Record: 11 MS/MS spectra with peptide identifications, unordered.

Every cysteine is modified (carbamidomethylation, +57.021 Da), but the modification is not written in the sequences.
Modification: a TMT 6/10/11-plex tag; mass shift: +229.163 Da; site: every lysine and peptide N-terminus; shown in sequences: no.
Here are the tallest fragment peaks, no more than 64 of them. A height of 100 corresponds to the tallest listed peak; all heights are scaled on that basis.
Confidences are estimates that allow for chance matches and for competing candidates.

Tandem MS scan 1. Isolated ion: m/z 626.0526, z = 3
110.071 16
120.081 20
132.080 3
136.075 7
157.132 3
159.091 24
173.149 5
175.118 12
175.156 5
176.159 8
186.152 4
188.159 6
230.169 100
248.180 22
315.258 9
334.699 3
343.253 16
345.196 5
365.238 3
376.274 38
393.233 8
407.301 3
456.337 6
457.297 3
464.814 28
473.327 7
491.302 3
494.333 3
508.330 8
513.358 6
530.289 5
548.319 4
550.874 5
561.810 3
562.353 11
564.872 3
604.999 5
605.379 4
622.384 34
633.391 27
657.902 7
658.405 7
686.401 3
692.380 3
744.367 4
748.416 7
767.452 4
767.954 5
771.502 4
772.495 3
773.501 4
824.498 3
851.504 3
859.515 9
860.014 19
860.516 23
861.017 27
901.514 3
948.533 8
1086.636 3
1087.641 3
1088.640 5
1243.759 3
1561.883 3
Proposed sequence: LLKDSLDAWK
How sure: confident
Molecular formula: C79[13C]12H149N16[15N]3O22 | Cleavages seen: 9 of 9 | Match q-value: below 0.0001 | Neutral mass: 1875.136 Da
Peaks accounted for:
imm(W) 159.091
cleaved tag 230.169
a1 315.258
b1 343.253
y1 376.274
b3 2+ 407.301
b2 456.337
b4 2+ 464.814
b5 2+ 508.330
y2 562.353
b6 2+ 564.872
b7 2+ 622.384
y3 633.391
b8 2+ 657.902
b8 2+ 13C 658.405
y4 748.416
y9 2+ 767.452
y9 2+ 13C 767.954
y6 948.533
b7 1243.759

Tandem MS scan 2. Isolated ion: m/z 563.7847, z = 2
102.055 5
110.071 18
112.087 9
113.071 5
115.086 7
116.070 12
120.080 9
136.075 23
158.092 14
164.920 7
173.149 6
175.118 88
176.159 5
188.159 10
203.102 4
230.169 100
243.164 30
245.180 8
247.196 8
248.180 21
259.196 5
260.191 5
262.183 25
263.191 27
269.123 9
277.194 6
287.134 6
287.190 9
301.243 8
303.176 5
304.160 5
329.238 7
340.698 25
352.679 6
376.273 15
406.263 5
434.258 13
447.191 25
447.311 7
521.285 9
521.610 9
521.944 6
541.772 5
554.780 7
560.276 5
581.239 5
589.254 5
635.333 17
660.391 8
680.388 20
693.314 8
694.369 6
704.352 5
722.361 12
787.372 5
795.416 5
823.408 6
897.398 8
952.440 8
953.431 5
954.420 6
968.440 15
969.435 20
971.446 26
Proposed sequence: GFSNSTER
How sure: confident
Molecular formula: C44[13C]4H76N13[15N]O17 | Cleavages seen: 7 of 7 | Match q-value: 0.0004 | Neutral mass: 1125.555 Da
Peaks accounted for:
imm(E) 102.055
imm(R-NH3) 112.087
imm(F) 120.080
y1-NH3 158.092
y1 175.118
cleaved tag 230.169
a1 259.196
y2-NH3 287.134
b1 287.190
y2 304.160
a2 406.263
b2 434.258
b3 521.285
parent-H2O 2+ 554.780
y5-NH3 589.254
b4 635.333
y6 693.314
a5 694.369
b5-H2O 704.352
b5 722.361
a6 795.416
b6 823.408
b7 952.440

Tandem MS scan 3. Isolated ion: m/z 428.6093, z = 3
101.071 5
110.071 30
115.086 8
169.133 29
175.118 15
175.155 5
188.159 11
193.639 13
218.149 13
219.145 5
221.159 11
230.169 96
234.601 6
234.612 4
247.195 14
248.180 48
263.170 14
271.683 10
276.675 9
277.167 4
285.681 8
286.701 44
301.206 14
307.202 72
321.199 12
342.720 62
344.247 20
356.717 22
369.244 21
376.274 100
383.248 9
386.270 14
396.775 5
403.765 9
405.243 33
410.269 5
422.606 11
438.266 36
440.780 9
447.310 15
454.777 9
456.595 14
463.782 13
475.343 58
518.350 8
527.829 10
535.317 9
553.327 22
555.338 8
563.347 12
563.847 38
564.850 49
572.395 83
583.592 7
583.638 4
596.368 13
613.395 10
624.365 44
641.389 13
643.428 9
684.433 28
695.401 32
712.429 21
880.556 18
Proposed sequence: RPSAAPVK
How sure: confident
Molecular formula: C52[13C]8H104N14[15N]2O14 | Cleavages seen: 6 of 7 | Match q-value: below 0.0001 | Neutral mass: 1282.806 Da
Peaks accounted for:
b1 2+ 193.639
cleaved tag 230.169
b3-H2O 2+ 276.675
b3-NH3 2+ 277.167
b3 2+ 285.681
y3 2+ 286.701
b4 2+ 321.199
b5 2+ 356.717
y1 376.274
b1 386.270
b6 2+ 405.243
parent-H2O 3+ 422.606
b7 2+ 454.777
y2 475.343
b3-NH3 553.327
y3 572.395
a4 613.395
b4-NH3 624.365
b4 641.389
y4 643.428
a5 684.433
b5-NH3 695.401
b5 712.429

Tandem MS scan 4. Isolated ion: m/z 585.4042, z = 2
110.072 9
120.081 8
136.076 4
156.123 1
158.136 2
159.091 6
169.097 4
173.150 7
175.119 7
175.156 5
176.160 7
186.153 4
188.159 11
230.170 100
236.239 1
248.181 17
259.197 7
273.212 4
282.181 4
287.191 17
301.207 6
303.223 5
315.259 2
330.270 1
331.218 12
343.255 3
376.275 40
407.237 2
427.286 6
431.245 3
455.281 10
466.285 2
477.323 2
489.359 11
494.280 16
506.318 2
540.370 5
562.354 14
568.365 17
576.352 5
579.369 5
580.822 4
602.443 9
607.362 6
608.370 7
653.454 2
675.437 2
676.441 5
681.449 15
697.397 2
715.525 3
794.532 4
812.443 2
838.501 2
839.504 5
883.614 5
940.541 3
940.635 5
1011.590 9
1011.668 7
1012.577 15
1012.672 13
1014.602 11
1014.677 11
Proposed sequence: GPALLIK
How sure: confident
Molecular formula: C50[13C]8H102N10[15N]2O12 | Cleavages seen: 5 of 6 | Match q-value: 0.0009 | Neutral mass: 1168.794 Da
Peaks accounted for:
cleaved tag 230.170
a1 259.197
internal PAL 282.181
b1 287.191
y1 376.275
a3 427.286
b3 455.281
y2 489.359
a4 540.370
b4 568.365
y3 602.443
a5 653.454
b5 681.449
y4 715.525
b6 794.532
y6 883.614

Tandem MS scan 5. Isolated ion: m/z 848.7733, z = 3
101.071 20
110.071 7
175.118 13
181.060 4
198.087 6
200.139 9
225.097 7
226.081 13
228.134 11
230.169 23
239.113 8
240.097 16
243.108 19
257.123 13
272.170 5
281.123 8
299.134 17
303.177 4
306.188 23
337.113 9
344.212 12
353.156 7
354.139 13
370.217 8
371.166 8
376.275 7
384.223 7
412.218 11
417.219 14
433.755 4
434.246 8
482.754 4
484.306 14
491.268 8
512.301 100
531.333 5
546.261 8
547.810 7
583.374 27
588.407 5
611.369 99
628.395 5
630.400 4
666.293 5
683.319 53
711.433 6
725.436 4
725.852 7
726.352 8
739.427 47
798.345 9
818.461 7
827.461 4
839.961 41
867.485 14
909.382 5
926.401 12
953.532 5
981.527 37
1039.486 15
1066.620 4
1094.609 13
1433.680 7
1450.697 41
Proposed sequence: GGPAVQQNIPSNLLQDHENQR
How sure: confident
Molecular formula: C104[13C]4H175N34[15N]O36 | Cleavages seen: 15 of 20 | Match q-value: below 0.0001 | Neutral mass: 2543.298 Da
Peaks accounted for:
imm(Q) 101.071
imm(H) 110.071
y1 175.118
internal VQ-CO 200.139
internal VQ 228.134
cleaved tag 230.169
internal QN 243.108
internal QQ 257.123
internal PSN-H2O 281.123
internal PSN 299.134
y2 303.177
b2 344.212
internal QQN 371.166
internal NIPS 412.218
y3 417.219
a4 484.306
b4 512.301
y4 546.261
a5 583.374
b5 611.369
y5-NH3 666.293
y5 683.319
a6 711.433
y12 2+ 725.852
y12 2+ 13C 726.352
b6 739.427
y6 798.345
b7 867.485
y7-NH3 909.382
y7 926.401
a8 953.532
b8 981.527
y8 1039.486
a9 1066.620
b9 1094.609
y12-NH3 1433.680
y12 1450.697

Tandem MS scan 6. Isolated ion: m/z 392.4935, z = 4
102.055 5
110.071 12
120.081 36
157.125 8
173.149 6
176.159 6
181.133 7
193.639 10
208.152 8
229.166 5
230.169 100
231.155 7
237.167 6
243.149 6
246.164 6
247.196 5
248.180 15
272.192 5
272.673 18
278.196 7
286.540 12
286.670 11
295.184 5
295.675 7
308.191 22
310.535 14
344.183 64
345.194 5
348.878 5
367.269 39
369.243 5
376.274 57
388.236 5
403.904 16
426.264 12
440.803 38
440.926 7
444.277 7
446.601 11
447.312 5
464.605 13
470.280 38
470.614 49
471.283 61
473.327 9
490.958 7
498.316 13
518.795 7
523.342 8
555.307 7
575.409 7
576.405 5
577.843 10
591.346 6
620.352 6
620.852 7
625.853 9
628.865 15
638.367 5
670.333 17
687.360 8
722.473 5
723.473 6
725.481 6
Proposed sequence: RGEDFKK
How sure: confident
Molecular formula: C62[13C]12H122N15[15N]3O18 | Cleavages seen: 5 of 6 | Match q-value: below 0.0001 | Neutral mass: 1565.945 Da
Peaks accounted for:
imm(E) 102.055
imm(F) 120.081
b1 2+ 193.639
cleaved tag 230.169
b3 2+ 286.670
b4 2+ 344.183
y2 2+ 367.269
y1 376.274
parent-NH3 4+ 388.236
b2-NH3 426.264
y3 2+ 440.803
y4 2+ 498.316
b3-NH3 555.307
y6 2+ 591.346
b4-NH3 670.333
b4 687.360

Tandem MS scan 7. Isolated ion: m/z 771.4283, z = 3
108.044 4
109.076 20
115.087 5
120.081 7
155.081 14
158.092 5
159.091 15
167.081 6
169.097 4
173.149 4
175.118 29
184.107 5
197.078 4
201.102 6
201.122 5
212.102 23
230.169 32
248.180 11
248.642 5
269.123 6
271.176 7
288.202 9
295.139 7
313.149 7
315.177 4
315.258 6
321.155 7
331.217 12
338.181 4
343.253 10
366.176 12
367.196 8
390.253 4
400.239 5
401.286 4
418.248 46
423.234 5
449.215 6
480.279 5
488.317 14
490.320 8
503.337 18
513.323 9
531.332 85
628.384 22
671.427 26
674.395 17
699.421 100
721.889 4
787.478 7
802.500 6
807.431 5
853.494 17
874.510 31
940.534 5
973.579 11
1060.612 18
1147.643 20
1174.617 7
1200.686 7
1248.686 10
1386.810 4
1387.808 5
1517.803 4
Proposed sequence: TSLPAPGPNTSSVSLWSILR
How sure: confident
Molecular formula: C101[13C]4H171N26[15N]O31 | Cleavages seen: 17 of 19 | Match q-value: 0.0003 | Neutral mass: 2311.263 Da
Peaks accounted for:
internal PG 155.081
y1-NH3 158.092
imm(W) 159.091
internal PA 169.097
y1 175.118
internal PN-CO 184.107
internal SL 201.122
internal PN 212.102
cleaved tag 230.169
internal GPN 269.123
y2-NH3 271.176
y2 288.202
internal PNT-H2O 295.139
internal PNT 313.149
b1 331.217
internal PGPN 366.176
a2 390.253
b2-H2O 400.239
y3 401.286
b2 418.248
y4 488.317
a3 503.337
b3-H2O 513.323
b3 531.332
b4 628.384
a5 671.427
y5 674.395
b5 699.421
y13-NH3 2+ 721.889
y6 787.478
y15 2+ 807.431
b7 853.494
y7 874.510
y8 973.579
y9 1060.612
y10 1147.643
y11 1248.686

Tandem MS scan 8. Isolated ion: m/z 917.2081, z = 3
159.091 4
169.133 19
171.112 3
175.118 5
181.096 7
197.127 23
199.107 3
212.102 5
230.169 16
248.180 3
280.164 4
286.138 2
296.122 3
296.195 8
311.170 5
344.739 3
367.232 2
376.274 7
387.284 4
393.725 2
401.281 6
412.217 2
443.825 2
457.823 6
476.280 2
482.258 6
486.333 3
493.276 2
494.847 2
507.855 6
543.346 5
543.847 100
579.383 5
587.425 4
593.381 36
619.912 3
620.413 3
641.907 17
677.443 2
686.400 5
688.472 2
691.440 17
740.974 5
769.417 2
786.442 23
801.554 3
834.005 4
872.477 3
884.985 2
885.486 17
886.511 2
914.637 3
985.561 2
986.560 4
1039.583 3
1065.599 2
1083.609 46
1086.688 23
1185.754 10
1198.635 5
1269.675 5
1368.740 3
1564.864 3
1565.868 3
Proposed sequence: KTLLGDVPVVADPTVPNVTVTR
How sure: confident
Molecular formula: C118[13C]8H215N29[15N]2O36 | Cleavages seen: 16 of 21 | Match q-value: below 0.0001 | Neutral mass: 2748.602 Da
Peaks accounted for:
internal VP-CO 169.133
internal LG 171.112
y1 175.118
internal PT-H2O 181.096
internal VP 197.127
internal PT 199.107
internal PN 212.102
cleaved tag 230.169
internal LGD 286.138
internal VPV 296.195
internal VPN 311.170
b2 2+ 344.739
internal PVVA 367.232
y7 2+ 393.725
b3 2+ 401.281
internal TVPN 412.217
b4 2+ 457.823
y4 476.280
internal PVVAD 482.258
b5 2+ 486.333
b6 2+ 543.847
b1 587.425
b7 2+ 593.381
b8 2+ 641.907
b2 688.472
b9 2+ 691.440
b10 2+ 740.974
y7-NH3 769.417
y7 786.442
b3 801.554
b12 2+ 834.005
b4 914.637
y9 986.560
y10-H2O 1065.599
y10 1083.609
b6 1086.688
b7 1185.754
y11 1198.635
y12 1269.675
y13 1368.740
y15 1564.864
y15 13C 1565.868

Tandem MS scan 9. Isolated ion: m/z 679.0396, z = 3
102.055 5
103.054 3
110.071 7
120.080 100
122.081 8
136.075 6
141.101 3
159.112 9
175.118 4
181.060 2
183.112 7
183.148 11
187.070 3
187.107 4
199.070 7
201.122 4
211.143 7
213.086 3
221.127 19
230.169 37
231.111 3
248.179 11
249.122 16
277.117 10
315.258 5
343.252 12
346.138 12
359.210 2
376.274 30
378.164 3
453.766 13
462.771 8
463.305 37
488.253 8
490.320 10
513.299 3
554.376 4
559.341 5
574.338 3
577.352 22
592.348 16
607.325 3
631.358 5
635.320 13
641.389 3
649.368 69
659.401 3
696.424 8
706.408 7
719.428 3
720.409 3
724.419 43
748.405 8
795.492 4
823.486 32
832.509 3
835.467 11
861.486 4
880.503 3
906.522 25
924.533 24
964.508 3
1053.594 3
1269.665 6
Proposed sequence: LFSFVTFESVGESK
How sure: confident
Molecular formula: C90[13C]8H149N17[15N]2O27 | Cleavages seen: 12 of 13 | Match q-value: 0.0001 | Neutral mass: 2034.097 Da
Peaks accounted for:
imm(E) 102.055
imm(F) 120.080
internal SV-CO 159.112
internal VT-H2O 183.112
internal GE 187.070
internal SV 187.107
internal VT 201.122
internal TF-CO 221.127
cleaved tag 230.169
internal TF-H2O 231.111
internal TF 249.122
internal FE 277.117
a1 315.258
b1 343.252
y1 376.274
internal TFE 378.164
y2 463.305
b2 490.320
b3-H2O 559.341
y3-H2O 574.338
b3 577.352
y3 592.348
y4-H2O 631.358
y4 649.368
a4 696.424
b4-H2O 706.408
b4 724.419
a5 795.492
b5 823.486
y6 835.467
b6-H2O 906.522
b6 924.533
y7 964.508
b7-H2O 1053.594
b9-H2O 1269.665

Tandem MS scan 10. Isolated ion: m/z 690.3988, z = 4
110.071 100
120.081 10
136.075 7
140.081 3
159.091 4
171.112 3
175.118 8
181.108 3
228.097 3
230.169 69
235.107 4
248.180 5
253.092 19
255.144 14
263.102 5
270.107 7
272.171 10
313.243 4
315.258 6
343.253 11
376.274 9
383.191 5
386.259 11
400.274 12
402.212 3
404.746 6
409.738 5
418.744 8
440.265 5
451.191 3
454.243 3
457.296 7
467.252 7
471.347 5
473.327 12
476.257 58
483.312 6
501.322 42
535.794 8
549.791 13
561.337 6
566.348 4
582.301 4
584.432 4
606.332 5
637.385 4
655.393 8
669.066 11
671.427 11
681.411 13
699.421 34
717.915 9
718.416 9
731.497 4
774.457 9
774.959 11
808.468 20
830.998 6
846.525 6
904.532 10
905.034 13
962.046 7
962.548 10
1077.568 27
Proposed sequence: IGTPTHDFLLKPGDLLYFPR
How sure: confident
Molecular formula: C126[13C]8H206N28[15N]2O32 | Cleavages seen: 14 of 19 | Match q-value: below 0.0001 | Neutral mass: 2757.566 Da
Peaks accounted for:
imm(H) 110.071
imm(F) 120.081
imm(Y) 136.075
y1 175.118
cleaved tag 230.169
internal DF-CO 235.107
internal HD 253.092
y2-NH3 255.144
internal DF 263.102
internal PGD 270.107
y2 272.171
a1 315.258
b1 343.253
internal PGDL 383.191
b2 400.274
y3-NH3 402.212
b6-H2O 2+ 409.738
b6 2+ 418.744
internal PTHD 451.191
b7-H2O 2+ 467.252
internal LK 471.347
a3 473.327
b7 2+ 476.257
b3-H2O 483.312
b3 501.322
b8 2+ 549.791
b11 3+ 561.337
y4 582.301
internal LLK 584.432
b9 2+ 606.332
a5 671.427
b5-H2O 681.411
b5 699.421
y10 2+ 717.915
y10 2+ 13C 718.416
internal FLLK 731.497
y11 2+ 774.457
y11 2+ 13C 774.959
y6 808.468
y12 2+ 830.998
y13 2+ 904.532
y13 2+ 13C 905.034
y14 2+ 962.046
y14 2+ 13C 962.548
y9 1077.568

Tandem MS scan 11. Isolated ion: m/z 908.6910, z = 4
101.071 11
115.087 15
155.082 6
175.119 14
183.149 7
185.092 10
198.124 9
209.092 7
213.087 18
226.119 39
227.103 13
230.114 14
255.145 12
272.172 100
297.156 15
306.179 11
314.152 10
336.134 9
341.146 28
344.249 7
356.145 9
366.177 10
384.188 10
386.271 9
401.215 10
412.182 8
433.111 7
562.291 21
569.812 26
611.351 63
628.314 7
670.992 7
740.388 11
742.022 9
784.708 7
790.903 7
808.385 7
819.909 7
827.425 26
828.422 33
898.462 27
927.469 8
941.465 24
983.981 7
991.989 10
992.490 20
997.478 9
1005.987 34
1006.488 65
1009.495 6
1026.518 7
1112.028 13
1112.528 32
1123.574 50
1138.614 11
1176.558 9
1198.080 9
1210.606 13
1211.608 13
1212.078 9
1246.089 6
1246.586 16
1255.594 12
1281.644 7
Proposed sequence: RPRPGTEDGGTGSTGPEEPDQASPQASEPIEPR
How sure: confident
Molecular formula: C147[13C]4H240N45[15N]O58 | Cleavages seen: 17 of 32 | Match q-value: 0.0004 | Neutral mass: 3630.735 Da
Peaks accounted for:
imm(Q) 101.071
internal PG 155.082
y1 175.119
internal SP 185.092
internal PQ-CO 198.124
internal PE-H2O 209.092
internal PD 213.087
internal PQ 226.119
internal PE 227.103
y2-NH3 255.145
y2 272.172
internal PQA 297.156
y5 2+ 306.179
internal PDQ 341.146
internal PEE 356.145
y3-NH3 384.188
b1 386.271
y3 401.215
internal PDQA 412.182
y10 2+ 562.291
b8 2+ 569.812
y5 611.351
b18 3+ 670.992
y6 740.388
b14-H2O 2+ 790.903
b15-NH3 2+ 819.909
y7 827.425
b15 2+ 828.422
y8 898.462
b17 2+ 941.465
b18-NH3 2+ 997.478
b18 2+ 1005.987
b18 2+ 13C 1006.488
y9-NH3 1009.495
y9 1026.518
b20 2+ 1112.028
b20 2+ 13C 1112.528
y10 1123.574
b8 1138.614
y11 1210.606
y11 13C 1211.608
b23-H2O 2+ 1246.089
b23-NH3 2+ 1246.586
y12 1281.644

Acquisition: The sample under study is from Mus musculus. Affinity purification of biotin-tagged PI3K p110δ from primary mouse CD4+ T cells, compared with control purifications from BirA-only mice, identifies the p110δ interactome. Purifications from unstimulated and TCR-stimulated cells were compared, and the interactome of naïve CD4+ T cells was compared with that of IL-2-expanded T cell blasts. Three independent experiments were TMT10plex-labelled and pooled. Experimental condition: material: CD4+ T cell blasts; extract: streptavidin affinity purification; mixed: p110δ-AviTag vs control pull-down, unstimulated vs TCR-stimulated. Enzyme: trypsin. The spectra come from Q Exactive Plus, and fragmentation was by HCD.